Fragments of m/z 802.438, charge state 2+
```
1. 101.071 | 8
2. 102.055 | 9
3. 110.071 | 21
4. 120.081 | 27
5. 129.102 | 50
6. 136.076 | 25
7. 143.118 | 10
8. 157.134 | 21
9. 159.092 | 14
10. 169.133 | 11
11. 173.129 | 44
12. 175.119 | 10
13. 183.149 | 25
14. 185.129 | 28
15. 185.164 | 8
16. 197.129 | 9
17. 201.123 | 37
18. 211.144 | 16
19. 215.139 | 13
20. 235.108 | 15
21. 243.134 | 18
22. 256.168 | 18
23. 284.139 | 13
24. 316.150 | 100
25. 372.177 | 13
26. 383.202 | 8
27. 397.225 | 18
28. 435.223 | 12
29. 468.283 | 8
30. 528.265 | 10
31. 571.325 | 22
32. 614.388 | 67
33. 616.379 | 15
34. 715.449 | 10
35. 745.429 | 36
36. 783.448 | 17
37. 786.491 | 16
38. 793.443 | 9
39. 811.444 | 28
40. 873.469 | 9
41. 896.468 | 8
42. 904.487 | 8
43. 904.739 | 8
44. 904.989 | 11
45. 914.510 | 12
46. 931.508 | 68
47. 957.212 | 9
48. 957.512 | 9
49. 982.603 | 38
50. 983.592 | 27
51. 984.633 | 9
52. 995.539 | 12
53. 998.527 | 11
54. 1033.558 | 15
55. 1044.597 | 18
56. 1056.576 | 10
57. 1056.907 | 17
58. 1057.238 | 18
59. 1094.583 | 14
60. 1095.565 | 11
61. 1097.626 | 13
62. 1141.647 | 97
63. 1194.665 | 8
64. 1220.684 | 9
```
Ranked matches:
  SLDFPIWMPSALVK | probable, 90%
Chemical formula: C77H118N16O19S
Intensity explained: 54%
Bond coverage: 7 of 13
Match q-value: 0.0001
From protein: ABC transporter permease (Amuc_1167, B2URA7)
Residues: 6-19
Organism: Akkermansia muciniphila
Order not fixed by the main ion series: S1-L2, P9-K14
Ion assignments: {"316.150": "b3", "1141.647": "y10", "931.508": "y8", "614.388": "y6", "129.102": "y1-18", "173.129": "a2", "201.123": "b2", "745.429": "y7", "185.129": "internal AL", "120.081": "immonium F", "183.149": "internal PI-28", "571.325": "y10(2+)", "157.134": "internal AL-28", "397.225": "internal PIW", "1044.597": "y9", "211.144": "internal PI", "159.092": "immonium W", "528.265": "internal PIWM", "468.283": "internal PSALV"}

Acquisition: The sample comes from Akkermansia muciniphila ATCC BAA-835. Sample conditions: strain: MucT (ATCC BAA-835); material: cells; medium: basal medium; treatment: vehicle control; time: 12 h. Digested with trypsin. Instrument: Orbitrap Exploris 480 (fragmentation by HCD).